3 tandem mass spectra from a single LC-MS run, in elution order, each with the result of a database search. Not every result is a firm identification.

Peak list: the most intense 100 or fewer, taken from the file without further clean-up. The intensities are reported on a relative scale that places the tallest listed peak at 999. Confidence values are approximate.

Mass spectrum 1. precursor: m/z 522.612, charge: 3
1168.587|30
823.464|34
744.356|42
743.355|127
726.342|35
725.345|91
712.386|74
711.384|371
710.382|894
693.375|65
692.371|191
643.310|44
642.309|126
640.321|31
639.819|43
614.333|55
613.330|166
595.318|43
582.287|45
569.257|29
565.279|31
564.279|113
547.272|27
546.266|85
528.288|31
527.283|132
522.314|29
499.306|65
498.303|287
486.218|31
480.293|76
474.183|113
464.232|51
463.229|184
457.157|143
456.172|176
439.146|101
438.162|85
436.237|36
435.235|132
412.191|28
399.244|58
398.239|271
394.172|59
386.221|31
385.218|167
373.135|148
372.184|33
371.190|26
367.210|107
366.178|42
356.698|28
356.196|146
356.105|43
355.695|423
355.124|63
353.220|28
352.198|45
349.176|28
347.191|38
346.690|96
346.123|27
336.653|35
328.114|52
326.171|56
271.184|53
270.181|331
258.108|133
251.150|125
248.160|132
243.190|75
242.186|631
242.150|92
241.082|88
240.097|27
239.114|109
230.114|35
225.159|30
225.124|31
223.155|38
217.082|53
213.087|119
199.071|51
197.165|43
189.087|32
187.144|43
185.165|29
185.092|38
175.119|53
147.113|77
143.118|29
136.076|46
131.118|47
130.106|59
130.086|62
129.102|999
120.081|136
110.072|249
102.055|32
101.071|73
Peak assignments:
- y1, 147.113
- y2, 248.160
- y3, 385.218
- y4, 498.303
- y5, 613.330
- y6, 710.382
- y6^2+, 355.695
- y7, 823.464
- y10, 1168.587
- b2, 270.181
- b3, 398.239
- b4, 527.283
- b5, 642.309
- b6, 743.355
- y1-NH3, 130.086
- y3-H2O, 367.210
- y4-H2O, 480.293
- y5-H2O, 595.318
- y6-H2O, 692.371
- y6-H2O^2+, 346.690
- y11-H2O^2+, 639.819
- b6-H2O, 725.345
- a1, 129.102
- a2, 242.186
- internal PD-CO, 185.092
- internal DT-CO, 189.087
- internal DT-H2O, 199.071
- internal PD, 213.087
- internal DT, 217.082
- internal LH-CO, 223.155
- internal QE-CO, 230.114
- internal HT, 239.114
- internal QE-H2O, 240.097
- internal LQ, 242.150
- internal LH, 251.150
- internal QE, 258.108
- internal LPD, 326.171
- internal EDT-H2O, 328.114
- internal EDT, 346.123
- internal LHT, 352.198
- internal QED-H2O, 355.124
- internal DLH, 366.178
- internal LQE, 371.190
- internal QED, 373.135
- internal PDLH, 463.229
- internal QEDT, 474.183
- internal LQED, 486.218
- internal PDLHT, 564.279
- imm(Q), 101.071
- imm(E), 102.055
- imm(H), 110.072
- a1 M+1, 130.106
- a2 M+1, 243.190
- b2 M+1, 271.184
- y6-H2O^2+ M+1, 347.191
- y6^2+ M+1, 356.196
- y6^2+ M+2, 356.698
- y3 M+1, 386.221
- b3 M+1, 399.244
- internal PDLH M+1, 464.232
- y4 M+1, 499.306
- b4 M+1, 528.288
- internal PDLHT M+1, 565.279
- y5 M+1, 614.333
- y11-H2O^2+ M+1, 640.321
- b5 M+1, 643.310
- y6-H2O M+1, 693.375
- y6 M+1, 711.384
- y6 M+2, 712.386
- b6-H2O M+1, 726.342
- b6 M+1, 744.356
Match: [Carbamidomethyl]-VLQEDTLPDLHTK (75%)

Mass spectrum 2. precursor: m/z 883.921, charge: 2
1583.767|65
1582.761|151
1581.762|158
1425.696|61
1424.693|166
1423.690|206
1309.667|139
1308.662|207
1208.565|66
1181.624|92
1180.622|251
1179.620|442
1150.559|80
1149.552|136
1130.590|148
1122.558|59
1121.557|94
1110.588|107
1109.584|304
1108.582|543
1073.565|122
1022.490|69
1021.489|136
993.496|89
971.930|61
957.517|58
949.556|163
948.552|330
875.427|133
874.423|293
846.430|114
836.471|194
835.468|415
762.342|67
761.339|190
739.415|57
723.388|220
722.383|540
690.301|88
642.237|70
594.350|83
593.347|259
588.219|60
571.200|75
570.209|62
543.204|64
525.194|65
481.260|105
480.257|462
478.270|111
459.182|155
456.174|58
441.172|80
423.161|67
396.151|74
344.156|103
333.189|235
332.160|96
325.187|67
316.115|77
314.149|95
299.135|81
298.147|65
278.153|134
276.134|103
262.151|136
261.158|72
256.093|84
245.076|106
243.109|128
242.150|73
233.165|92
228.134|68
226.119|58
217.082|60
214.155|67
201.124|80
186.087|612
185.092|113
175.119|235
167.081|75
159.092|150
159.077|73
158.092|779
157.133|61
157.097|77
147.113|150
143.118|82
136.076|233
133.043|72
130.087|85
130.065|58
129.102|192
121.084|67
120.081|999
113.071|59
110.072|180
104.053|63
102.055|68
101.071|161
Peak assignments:
- y1, 175.119
- y2, 262.151
- y3, 333.189
- y4, 480.257
- y5, 593.347
- y6, 722.383
- y7, 835.468
- y8, 948.552
- y9, 1108.582
- y10, 1179.620
- y11, 1308.662
- y12, 1423.690
- y14, 1581.762
- b2, 186.087
- b3, 243.109
- b4, 344.156
- b5, 459.182
- b5-H2O, 441.172
- a2, 158.092
- internal GT, 159.077
- internal TD, 217.082
- internal IF-CO, 233.165
- internal DE, 245.076
- internal IF, 261.158
- internal DEA, 316.115
- imm(E), 102.055
- imm(F), 120.081
- imm(C(cam)), 133.043
- imm(F) M+1, 121.084
- y4 M+1, 481.260
- y5 M+1, 594.350
- y6 M+1, 723.388
- y7 M+1, 836.471
- y8 M+1, 949.556
- y9 M+1, 1109.584
- y9 M+2, 1110.588
- y10 M+1, 1180.622
- y10 M+2, 1181.624
- y11 M+1, 1309.667
- y12 M+1, 1424.693
- y12 M+2, 1425.696
- y14 M+1, 1582.761
- y14 M+2, 1583.767
Match: [Carbamidomethyl]-GAGTDEAC[Carbamidomethyl]LIEIFASR (60%)

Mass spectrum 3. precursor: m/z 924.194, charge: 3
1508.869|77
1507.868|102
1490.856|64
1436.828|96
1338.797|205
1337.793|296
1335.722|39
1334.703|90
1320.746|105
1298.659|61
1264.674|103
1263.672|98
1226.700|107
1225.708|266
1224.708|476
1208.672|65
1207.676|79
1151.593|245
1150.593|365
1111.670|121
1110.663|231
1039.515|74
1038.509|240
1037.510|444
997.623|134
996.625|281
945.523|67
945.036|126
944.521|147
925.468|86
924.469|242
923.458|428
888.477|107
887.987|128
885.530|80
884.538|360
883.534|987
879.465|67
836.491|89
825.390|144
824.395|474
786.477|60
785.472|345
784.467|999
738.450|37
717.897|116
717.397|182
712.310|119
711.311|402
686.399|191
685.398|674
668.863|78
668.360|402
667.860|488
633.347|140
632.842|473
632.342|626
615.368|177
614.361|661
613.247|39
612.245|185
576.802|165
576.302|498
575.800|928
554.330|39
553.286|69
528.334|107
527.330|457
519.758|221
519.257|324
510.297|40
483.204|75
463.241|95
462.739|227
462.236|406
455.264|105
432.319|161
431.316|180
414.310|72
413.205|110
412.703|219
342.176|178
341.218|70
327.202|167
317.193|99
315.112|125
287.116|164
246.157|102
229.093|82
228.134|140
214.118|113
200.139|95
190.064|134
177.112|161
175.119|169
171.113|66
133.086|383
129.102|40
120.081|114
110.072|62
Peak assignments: no assignments
Match: unassigned

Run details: Species in the dataset: Homo sapiens and Mus musculus. Conditions of this sample: strain: 4T1 (breast cancer cell line); material: exosomes from cell culture supernatant; extract: sequential ultracentrifugation, tryptic digest. Peptides were generated by digestion with trypsin. Fragmentation | HCD.